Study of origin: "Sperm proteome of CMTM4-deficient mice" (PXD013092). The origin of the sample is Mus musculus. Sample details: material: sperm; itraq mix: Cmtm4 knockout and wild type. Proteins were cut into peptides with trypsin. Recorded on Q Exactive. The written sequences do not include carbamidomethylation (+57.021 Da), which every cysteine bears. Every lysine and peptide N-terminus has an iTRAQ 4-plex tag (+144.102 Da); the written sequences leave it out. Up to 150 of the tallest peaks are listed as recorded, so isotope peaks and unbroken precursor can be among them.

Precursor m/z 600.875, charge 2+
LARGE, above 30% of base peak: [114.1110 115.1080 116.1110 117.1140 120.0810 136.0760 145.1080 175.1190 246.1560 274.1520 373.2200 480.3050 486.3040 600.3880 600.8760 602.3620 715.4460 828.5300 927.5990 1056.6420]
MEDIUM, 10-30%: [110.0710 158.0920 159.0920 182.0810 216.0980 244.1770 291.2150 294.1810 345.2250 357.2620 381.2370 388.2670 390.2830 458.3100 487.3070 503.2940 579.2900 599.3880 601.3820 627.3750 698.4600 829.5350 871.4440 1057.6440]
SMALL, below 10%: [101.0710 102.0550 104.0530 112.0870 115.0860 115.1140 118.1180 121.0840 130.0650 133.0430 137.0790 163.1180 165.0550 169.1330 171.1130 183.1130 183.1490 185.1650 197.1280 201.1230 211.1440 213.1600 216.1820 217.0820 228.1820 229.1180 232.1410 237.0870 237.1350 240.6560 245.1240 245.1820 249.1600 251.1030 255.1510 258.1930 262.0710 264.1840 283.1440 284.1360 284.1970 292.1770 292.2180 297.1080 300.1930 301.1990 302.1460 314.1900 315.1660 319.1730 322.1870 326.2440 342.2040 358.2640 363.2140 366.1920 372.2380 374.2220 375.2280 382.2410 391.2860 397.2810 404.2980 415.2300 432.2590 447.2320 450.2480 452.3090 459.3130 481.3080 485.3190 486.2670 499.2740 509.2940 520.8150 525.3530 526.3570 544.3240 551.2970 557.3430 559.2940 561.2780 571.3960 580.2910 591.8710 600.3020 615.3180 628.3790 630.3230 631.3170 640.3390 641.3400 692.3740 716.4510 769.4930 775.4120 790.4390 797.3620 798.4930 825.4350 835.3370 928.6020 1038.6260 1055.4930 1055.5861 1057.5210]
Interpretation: EVLLVALGSR
Probability correct: 99%
Formula: C51[13C]3H97N14[15N]O15
Theoretical neutral mass: 1199.7360 Da
Intensity explained: 50%
Bond coverage: 7 of 9
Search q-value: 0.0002
Order not fixed by the main ion series: L4-V5, G8-S9
Peak labels: 102.0550 imm E, 112.0870 imm R-NH3, 114.1110 tag reporter, 115.1080 tag reporter, 115.1140 tag reporter, 116.1110 tag reporter, 117.1140 tag reporter, 118.1180 tag reporter isotope, 145.1080 cleaved tag, 158.0920 y1-NH3, 175.1190 y1, 245.1240 y2-NH3, 246.1560 a1, 274.1520 b1, 284.1970 internal-LVA, 302.1460 y3-NH3, 319.1730 y3, 326.2440 internal-VLL, 345.2250 a2, 373.2200 b2, 374.2220 b2 isotope, 397.2810 internal-LLVA, 415.2300 y4-NH3, 432.2590 y4, 458.3100 a3, 459.3130 a3 isotope, 486.2670 y5-NH3, 486.3040 b3, 487.3070 b3 isotope, 503.2940 y5, 591.8710 prec-H2O^2+, 600.8760 prec^2+, 601.3820 prec^2+ isotope, 698.4600 b5, 715.4460 y7, 716.4510 y7 isotope, 769.4930 b6, 828.5300 y8, 829.5350 y8 isotope, 927.5990 y9, 928.6020 y9 isotope